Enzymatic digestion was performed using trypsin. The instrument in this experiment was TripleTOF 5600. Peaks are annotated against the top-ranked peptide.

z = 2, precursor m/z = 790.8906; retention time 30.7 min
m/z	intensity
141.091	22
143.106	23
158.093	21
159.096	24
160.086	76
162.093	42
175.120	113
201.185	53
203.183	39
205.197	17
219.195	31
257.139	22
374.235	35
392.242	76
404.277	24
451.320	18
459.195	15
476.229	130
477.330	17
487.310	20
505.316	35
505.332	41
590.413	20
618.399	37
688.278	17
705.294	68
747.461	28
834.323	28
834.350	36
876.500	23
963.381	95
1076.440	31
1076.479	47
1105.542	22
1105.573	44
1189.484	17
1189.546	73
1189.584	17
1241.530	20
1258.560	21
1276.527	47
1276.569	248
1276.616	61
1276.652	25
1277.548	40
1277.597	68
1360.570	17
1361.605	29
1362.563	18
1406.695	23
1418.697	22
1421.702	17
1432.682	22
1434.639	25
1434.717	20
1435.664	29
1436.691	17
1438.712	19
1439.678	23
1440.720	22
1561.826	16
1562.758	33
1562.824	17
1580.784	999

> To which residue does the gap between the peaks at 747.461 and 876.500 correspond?
A residue mass of 129.043, that of glutamate (E), matches the observed gap of 129.039.

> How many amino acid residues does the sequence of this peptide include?
11 residues in total.

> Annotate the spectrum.
175.120 = y1 +R, 476.229 = y3 +WD, 705.294 = y6 +GGD, 834.350 = y7 +E, 963.381 = y8 +E, 1076.479 = y9 +I, 1189.546 = y10 +L, 392.242 = b1 +[iTRAQ8plex]-S, 505.332 = b2 +L, 747.461 = b4 +IE, 876.500 = b5 +E, 1105.573 = b8 +GGD, 1406.695 = b10 +WD, 158.093 = y1-NH3, 459.195 = y3-NH3, 688.278 = y6-NH3, 487.310 = b2-H2O, 477.330 = a2, 590.413 = a3, 1580.784 = precursor

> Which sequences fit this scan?
[iTRAQ8plex]-SLIEEGGDWDR
Posterior probability: 0.99

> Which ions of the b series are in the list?
b1, b2, b4, b5, b8 and b10.

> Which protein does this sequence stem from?
26S proteasome non-ATPase regulatory subunit 6 (Psmd6, Q99JI4), residues 166 to 176.

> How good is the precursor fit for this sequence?
With a calculated m/z of 790.8965, the error comes to -7.5 ppm.